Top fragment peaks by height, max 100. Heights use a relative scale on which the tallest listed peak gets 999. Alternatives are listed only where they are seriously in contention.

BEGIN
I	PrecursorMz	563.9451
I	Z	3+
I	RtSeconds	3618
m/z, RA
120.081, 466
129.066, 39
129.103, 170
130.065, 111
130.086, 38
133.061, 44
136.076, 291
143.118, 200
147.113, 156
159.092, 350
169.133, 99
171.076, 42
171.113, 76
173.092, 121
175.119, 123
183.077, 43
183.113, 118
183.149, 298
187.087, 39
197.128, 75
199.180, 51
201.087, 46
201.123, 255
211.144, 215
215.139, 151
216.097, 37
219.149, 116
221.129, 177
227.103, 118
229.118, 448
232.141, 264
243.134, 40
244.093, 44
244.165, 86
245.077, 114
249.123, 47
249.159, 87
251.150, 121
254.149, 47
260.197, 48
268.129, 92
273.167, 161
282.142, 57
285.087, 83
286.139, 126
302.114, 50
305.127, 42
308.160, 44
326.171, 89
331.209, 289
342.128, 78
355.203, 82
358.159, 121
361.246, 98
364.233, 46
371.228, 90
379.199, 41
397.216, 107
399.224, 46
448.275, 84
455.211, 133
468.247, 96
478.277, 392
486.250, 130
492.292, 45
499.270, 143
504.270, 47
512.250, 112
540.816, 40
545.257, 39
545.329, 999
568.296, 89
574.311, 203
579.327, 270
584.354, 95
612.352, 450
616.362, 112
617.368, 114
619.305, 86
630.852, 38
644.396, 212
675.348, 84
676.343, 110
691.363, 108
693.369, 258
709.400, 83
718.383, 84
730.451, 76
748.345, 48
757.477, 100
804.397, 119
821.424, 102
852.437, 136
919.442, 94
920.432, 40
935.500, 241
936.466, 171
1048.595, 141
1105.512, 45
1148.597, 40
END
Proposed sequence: IDEPLWDQNTFVGR
Assignment confidence: very high, 99%
Mods: none
Elemental formula: C76H112N20O24
Calculated mass: 1688.8158 Da
Error: -1.4 ppm
Intensity explained: 33%
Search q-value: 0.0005
Peaks accounted for:
mz,ion
175.119,y1
232.141,y2
331.209,y3
478.277,y4
579.327,y5
693.369,y6
821.424,y7
936.466,y8
229.118,b2
358.159,b3
455.211,b4
568.296,b5
675.348,y6-H2O
676.343,y6-NH3
804.397,y7-NH3
1105.512,y9-NH3
201.123,a2
342.128,int(DEP)
512.250,int(PLWD)
120.081,Imm-F
159.092,Imm-W
Likely also present: TFLHLPPEIVPSTLK (3+), giving y1 147.113, b2 249.123, y2 260.197, y3 361.246, y4 448.275, b4 499.270, y5 545.329, b5 612.352, y6 644.396, b6 709.400, y7 757.477, b8 935.500

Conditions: The sample material stems from Psylliodes chrysocephalus. Sample details: material: whole body, adult females (pool of 4). The protease used was trypsin. Peptides were fragmented with HCD and the spectra were recorded on Q Exactive.